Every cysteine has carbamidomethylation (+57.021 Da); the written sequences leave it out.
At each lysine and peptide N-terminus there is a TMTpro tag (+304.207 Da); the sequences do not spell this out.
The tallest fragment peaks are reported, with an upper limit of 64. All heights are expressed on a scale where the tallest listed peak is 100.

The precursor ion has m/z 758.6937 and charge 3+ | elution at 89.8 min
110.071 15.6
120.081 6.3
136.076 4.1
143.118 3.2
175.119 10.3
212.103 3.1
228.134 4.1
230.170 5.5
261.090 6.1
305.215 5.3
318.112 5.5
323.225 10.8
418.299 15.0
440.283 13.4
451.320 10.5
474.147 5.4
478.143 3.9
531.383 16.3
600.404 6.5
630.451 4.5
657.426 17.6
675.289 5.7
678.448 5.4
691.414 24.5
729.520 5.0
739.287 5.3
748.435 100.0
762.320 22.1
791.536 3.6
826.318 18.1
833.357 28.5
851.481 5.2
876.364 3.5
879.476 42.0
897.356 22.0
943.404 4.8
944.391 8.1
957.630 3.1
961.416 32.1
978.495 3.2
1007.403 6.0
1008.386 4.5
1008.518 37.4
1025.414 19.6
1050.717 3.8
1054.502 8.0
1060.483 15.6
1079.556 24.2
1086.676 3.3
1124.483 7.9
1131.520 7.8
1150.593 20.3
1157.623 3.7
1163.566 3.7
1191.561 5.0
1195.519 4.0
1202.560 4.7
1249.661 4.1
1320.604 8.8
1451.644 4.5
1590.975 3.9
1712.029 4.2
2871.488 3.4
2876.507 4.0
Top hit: LLCGMEAAVQASCM(ox)QER
ID confidence: 0.99
Modified residues: oxidation on M14
Elemental formula: C85[13C]7H157N25[15N]2O31S4
Precursor mass error: -0.2 ppm
Explained intensity: 73%
From protein: Syntaphilin (Snph, B5DF41)
Protein positions: 296-312
Protein's organism: Rattus norvegicus
Neutral mass: 2273.059 Da
Stretches of unproven order: C13-E16
Assignments: b4 (748.435) | b5 (879.476) | b6 (1008.518) | y8-CH4SO (961.416) | y7-CH4SO (833.357) | b3 (691.414) | b7 (1079.556) | y6-CH4SO (762.320) | y7 (897.356) | b8 (1150.593) | y8 (1025.414) | y6 (826.318) | b2 (531.383) | y9-CH4SO (1060.483) | b1 (418.299) | y1 (175.119) | y9 (1124.483) | y10-CH4SO (1131.520) | internal-ME (261.090) | y8-H2O (1007.403) | y5-CH4SO (675.289) | internal-GME (318.112) | whole tag (305.215) | y5 (739.287) | a5 (851.481) | y11-CH4SO (1202.560) | y8-NH3 (1008.386) | b9 (1249.661) | internal-VQ (228.134) | y10 (1195.519) | internal-CGME (478.143)

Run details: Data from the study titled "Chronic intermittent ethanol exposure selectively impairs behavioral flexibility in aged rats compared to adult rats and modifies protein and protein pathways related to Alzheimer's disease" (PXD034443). The sample originates from Rattus norvegicus. enzyme=trypsin. Instrument = Q Exactive HF.